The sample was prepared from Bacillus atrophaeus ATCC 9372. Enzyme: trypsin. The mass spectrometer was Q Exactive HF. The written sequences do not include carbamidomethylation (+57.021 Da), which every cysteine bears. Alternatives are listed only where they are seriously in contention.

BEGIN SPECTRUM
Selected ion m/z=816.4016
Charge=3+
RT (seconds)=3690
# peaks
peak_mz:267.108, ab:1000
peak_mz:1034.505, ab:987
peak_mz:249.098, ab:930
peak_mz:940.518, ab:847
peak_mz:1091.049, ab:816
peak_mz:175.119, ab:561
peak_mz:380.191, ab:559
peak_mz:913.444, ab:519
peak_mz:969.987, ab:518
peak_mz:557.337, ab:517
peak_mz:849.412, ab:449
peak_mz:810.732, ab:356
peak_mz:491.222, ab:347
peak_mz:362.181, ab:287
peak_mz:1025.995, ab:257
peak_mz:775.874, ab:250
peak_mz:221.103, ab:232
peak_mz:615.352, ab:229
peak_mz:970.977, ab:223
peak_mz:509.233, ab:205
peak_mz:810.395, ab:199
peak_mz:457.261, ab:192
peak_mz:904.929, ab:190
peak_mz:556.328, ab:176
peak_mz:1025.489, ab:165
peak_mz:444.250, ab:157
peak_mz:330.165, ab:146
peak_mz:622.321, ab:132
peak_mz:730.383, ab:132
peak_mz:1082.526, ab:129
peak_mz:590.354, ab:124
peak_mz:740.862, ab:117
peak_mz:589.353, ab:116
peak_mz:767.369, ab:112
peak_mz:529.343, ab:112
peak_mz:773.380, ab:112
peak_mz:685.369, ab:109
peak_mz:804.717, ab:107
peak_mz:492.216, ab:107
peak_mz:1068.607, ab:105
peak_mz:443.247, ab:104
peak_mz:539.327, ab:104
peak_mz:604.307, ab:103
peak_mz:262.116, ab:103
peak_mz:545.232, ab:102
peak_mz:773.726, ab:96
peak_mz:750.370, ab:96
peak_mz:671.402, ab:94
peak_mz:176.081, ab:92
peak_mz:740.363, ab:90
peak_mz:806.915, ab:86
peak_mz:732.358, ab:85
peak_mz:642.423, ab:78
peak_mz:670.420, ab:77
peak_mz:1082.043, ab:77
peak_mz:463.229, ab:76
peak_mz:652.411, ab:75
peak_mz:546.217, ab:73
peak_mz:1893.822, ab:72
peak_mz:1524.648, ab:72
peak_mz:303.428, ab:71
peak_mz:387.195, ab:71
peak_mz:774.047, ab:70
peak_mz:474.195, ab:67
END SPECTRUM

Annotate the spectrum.
y1 +R 175.119, y3 +PD 387.195, y5 +KR 671.402, y12(2+) 740.363, y13(2+) +A 775.874, y14(2+) +F 849.412, y15(2+) +Q 913.444, y16(2+) +L 969.987, y17(2+) +E 1034.505, y18(2+) +I 1091.049, b2 +EH 267.108, b3 +I 380.191, b4 +E 509.233, b5 +L 622.321, b6 +Q 750.370, y13-NH3(2+) 767.369, y15-NH3(2+) 904.929, y17-H2O(2+) 1025.489, y17-NH3(2+) 1025.995, y18-H2O(2+) 1082.043, y18-NH3(2+) 1082.526, b2-H2O 249.098, b3-H2O 362.181, b4-H2O 491.222, b5-H2O 604.307, b6-H2O 732.358, parent-H2O(3+) 810.395, parent-NH3(3+) 810.732, y12(2+) M+1 740.862

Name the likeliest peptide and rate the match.
EHIELQFATYNTEAEKRPDR (confidence 0.99)